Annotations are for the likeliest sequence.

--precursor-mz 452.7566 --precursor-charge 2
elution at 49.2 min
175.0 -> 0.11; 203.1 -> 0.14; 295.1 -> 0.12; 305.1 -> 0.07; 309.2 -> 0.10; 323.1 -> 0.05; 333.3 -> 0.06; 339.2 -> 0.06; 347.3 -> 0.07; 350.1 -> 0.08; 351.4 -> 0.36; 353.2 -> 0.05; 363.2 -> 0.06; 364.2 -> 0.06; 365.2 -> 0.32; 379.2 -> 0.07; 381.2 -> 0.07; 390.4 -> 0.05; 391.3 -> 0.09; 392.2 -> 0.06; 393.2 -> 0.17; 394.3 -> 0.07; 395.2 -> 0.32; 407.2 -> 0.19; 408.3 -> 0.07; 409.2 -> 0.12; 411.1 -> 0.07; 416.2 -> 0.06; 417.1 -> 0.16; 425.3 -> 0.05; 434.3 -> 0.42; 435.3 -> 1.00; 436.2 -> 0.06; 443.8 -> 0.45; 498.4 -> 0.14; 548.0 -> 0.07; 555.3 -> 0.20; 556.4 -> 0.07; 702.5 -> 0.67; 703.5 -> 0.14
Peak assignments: 175.0 is a2 or y1; 203.1 is b2; 350.1 is b3; 379.2 is a4; 407.2 is b4; 408.3 is b4 isotope; 417.1 is y7++; 443.8 is prec-H2O++; 498.4 is y4; 555.3 is y5; 556.4 is y5 isotope; 702.5 is y6; 703.5 is y6 isotope
Peptide: AMFGPILR (prob. 0.99)
Modifications: none; Chemical formula: C42H69N11O9S; Mass error: -1.5 ppm; Explained intensity: 38%; Bonds covered: 4 of 7; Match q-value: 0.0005; Measured neutral mass: 903.499 Da; Residues the ladder does not order: P5-R8

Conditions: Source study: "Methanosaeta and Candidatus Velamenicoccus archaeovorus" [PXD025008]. Recorded for this sample: run type: fraction series; organism: Methanosaeta and Candidatus Velamenicoccus archaeovorus (enrichment culture); material: cells; medium: methanogenic medium with limonene as carbon source; fraction: gel slice 02. Digestion of the proteins employed trypsin. Acquired on LTQ Orbitrap Velos with CID. Low-resolution MS/MS; allow 0.5 m/z on fragment masses.